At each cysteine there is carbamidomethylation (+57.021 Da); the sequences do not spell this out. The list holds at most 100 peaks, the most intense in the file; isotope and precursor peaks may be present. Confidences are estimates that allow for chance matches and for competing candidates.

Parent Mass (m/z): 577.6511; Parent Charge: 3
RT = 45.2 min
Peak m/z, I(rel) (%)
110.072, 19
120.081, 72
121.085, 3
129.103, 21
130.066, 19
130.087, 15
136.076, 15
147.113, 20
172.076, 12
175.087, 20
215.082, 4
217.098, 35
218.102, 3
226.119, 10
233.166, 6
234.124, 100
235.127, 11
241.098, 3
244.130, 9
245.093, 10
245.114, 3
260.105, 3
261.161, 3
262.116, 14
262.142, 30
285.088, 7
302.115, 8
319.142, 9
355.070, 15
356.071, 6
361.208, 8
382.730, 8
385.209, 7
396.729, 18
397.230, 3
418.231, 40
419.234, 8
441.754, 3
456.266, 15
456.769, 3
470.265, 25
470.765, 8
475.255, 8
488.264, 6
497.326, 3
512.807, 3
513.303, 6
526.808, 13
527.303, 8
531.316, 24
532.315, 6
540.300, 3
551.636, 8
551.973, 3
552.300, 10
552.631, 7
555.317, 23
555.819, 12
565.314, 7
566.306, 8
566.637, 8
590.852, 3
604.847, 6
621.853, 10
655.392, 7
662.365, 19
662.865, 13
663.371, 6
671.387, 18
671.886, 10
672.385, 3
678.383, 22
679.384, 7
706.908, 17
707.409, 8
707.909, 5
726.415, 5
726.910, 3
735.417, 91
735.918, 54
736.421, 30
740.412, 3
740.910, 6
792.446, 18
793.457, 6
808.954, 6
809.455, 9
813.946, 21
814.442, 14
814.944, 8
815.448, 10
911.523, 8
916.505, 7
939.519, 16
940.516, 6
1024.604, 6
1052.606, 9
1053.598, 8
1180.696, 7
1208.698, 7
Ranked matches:
1. NFGAVLRSAHFLGVDK | 99%
Modified residues: none
Formula: C79H123N23O21
Calculated mass: 1729.9264 Da
Mass error: +2.9 ppm
Protein match: rRNA methyltransferase 1, mitochondrial (MRM1, Q6IN84)
Location: 158-173
Neutral mass: 1729.931 Da
Labelled peaks: imm(H) at 110.072, imm(F) at 120.081, imm(F) M+1 at 121.085, y1-H2O at 129.103, y1-NH3 at 130.087, y1 at 147.113, internal-FL-CO at 233.166, a2 at 234.124, a2 M+1 at 235.127, y2-H2O at 244.130, b2-NH3 at 245.093, y2-NH3 at 245.114, internal-FL at 261.161, b2 at 262.116, y2 at 262.142, b3-NH3 at 302.115, b3 at 319.142, y3 at 361.208, internal-LGVD at 385.209, y4 at 418.231, y4 M+1 at 419.234, y5-H2O at 513.303, y5 at 531.316, y5 M+1 at 532.315, y10^2 at 565.314, y11^2 at 621.853, y12^2 at 671.387, y12^2 M+1 at 671.886, y12^2 M+2 at 672.385, y6 at 678.383, y6 M+1 at 679.384, y13^2 at 706.908, y13^2 M+1 at 707.409, y13^2 M+2 at 707.909, y14-H2O^2 at 726.415, y14-H2O^2 M+1 at 726.910, b14^2 at 735.417, b14^2 M+1 at 735.918, b14^2 M+2 at 736.421, b7-H2O at 740.412, y15^2 at 808.954, y15^2 M+1 at 809.455, b9 at 916.505

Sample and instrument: organism=Homo sapiens. The proteins had been digested by trypsin. Fragmentation used: HCD.